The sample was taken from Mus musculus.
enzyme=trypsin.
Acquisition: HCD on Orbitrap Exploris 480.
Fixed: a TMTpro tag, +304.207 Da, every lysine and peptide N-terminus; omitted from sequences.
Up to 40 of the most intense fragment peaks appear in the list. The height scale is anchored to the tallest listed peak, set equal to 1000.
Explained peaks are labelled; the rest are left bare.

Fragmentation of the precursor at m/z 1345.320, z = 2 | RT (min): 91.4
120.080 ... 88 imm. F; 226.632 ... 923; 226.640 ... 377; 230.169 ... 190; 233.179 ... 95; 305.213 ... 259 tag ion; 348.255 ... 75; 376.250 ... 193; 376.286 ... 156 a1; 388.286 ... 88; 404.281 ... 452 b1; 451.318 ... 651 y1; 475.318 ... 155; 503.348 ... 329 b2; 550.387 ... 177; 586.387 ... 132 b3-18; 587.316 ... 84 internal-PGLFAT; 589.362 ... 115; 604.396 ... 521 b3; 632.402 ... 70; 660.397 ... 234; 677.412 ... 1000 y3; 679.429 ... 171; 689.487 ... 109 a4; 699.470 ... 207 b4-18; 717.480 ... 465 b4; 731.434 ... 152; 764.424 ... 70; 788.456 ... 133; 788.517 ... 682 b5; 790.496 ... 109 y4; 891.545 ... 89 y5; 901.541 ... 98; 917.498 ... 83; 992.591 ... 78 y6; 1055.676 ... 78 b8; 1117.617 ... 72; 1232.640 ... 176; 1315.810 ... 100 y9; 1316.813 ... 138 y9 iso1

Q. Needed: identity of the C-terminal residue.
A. Residue: lysine (K).

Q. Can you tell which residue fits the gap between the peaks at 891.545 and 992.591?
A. The gap equals 101.046 and corresponds to threonine (T), which has a residue mass of 101.048.

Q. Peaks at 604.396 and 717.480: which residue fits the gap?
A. Spacing 113.084 -> leucine or isoleucine (L/I), residue mass 113.084.

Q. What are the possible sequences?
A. {"VVTIAPGLFATPLLTTLPEK": "high, 99%"}

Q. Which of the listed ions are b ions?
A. b1, b2, b3, b4, b5 and b8.

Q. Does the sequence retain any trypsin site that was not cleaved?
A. None.